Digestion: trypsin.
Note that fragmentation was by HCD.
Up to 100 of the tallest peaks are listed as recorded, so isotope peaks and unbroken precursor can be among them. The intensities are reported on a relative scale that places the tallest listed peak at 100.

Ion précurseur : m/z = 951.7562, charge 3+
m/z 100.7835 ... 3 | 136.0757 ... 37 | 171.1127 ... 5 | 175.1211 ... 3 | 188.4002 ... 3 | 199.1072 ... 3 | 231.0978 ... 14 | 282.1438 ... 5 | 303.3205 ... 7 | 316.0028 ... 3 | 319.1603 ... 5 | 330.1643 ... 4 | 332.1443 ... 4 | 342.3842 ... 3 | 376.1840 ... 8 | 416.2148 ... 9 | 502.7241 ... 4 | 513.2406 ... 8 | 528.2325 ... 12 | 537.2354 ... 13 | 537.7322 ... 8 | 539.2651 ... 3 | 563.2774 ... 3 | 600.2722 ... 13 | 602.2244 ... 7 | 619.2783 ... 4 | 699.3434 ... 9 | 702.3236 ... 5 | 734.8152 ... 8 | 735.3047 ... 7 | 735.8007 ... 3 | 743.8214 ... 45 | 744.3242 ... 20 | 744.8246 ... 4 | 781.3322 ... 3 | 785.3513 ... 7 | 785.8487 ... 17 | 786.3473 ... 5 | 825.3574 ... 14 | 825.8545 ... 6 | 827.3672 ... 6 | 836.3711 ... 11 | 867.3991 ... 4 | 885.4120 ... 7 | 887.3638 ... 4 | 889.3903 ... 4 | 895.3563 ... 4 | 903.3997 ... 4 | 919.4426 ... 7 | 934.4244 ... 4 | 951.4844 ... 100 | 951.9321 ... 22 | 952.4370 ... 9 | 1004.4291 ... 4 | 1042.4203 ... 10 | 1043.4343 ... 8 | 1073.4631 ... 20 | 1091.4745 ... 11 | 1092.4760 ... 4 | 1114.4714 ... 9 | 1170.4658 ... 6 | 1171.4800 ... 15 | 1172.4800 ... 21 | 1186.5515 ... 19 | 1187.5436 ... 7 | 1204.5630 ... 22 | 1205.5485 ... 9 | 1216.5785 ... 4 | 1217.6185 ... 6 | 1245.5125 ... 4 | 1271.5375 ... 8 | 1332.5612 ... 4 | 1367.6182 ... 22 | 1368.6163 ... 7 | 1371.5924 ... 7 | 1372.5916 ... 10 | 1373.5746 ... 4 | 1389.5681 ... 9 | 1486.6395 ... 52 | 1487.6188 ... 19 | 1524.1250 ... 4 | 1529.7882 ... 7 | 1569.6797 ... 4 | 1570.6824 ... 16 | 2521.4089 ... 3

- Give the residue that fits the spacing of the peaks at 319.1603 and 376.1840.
  The spacing comes out at 57.0237. That corresponds to glycine (G), residue mass 57.0215.

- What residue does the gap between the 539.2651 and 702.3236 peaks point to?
  The gap comes to 163.0585. The residue that fits is tyrosine (Y), residue mass 163.0633.

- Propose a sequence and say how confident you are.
  VASSHGYSNTSLYPGSMNDWVSHGGDK
Reliability: 99%

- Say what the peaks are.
  136.0757: imm(Y), 171.1127: b2, 319.1603: y3, 376.1840: y4, 416.2148: internal NTSL, 502.7241: b10++, 513.2406: y5, 537.2354: b11-H2O++, 537.7322: b11-H2O++ isotope, 539.2651: b6, 600.2722: y6, 602.2244: internal PGSMND, 699.3434: y7, 702.3236: b7, 734.8152: y14-H2O++, 735.3047: y14-NH3++, 735.8007: y14-NH3++ isotope, 743.8214: y14++, 744.3242: y14++ isotope, 744.8246: y14++ 2nd isotope, 825.3574: y15++, 825.8545: y15++ isotope, 867.3991: y8-H2O, 885.4120: y8, 903.3997: b9, 1004.4291: b10, 1073.4631: b11-H2O, 1091.4745: b11, 1092.4760: b11 isotope, 1114.4714: y10, 1186.5515: b12-H2O, 1204.5630: b12, 1245.5125: y11, 1332.5612: y12, 1367.6182: b13, 1368.6163: b13 isotope, 1371.5924: y13-H2O, 1372.5916: y13-H2O isotope, 1389.5681: y13, 1486.6395: y14

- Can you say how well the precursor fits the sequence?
  By calculation the m/z is 951.7559, which means an error of +0.3 ppm.